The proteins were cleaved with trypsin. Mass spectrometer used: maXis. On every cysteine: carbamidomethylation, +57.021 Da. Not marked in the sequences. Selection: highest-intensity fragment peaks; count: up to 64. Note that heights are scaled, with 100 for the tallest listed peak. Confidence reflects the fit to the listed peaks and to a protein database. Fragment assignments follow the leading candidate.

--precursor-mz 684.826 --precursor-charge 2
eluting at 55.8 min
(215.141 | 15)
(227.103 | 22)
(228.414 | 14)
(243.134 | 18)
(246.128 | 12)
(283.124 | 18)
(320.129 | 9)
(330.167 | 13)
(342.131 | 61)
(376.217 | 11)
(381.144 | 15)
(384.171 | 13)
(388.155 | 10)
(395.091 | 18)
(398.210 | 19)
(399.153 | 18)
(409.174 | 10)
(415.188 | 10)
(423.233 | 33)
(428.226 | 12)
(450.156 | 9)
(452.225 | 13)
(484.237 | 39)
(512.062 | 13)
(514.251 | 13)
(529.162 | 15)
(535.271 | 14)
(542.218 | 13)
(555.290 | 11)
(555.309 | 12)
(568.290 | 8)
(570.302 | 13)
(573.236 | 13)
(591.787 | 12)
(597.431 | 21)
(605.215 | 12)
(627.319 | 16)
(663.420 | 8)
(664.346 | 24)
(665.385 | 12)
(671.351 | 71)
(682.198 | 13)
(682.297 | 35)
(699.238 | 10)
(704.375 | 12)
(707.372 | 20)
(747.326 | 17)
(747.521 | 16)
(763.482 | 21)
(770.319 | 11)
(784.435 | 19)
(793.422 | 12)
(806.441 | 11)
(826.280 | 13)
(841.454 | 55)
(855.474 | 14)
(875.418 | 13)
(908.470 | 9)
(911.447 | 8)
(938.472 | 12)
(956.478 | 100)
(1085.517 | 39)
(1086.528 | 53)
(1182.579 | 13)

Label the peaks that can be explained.
423.233 y3 +TFR | 570.302 y4 +F | 671.351 y5 +T | 784.435 y6 +L | 841.454 y7 +G | 956.478 y8 +D | 1085.517 y9 +E | 1182.579 y10 +P | 591.787 y10++ | 627.319 y11++ +A | 938.472 y8-H2O | 342.131 int PED

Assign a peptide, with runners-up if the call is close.
#1 DAPEDGLTFTFR | 99%

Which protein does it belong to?
Exocyst complex component SEC8 (SEC8, Q93YU5), residues 555 to 566 (not unique: other genes encoding it, 3).

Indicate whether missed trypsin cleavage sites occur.
Zero missed sites.

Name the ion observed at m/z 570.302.
Assignment for m/z 570.302: y4, i.e. the last 4 residues (FTFR), charge 1+.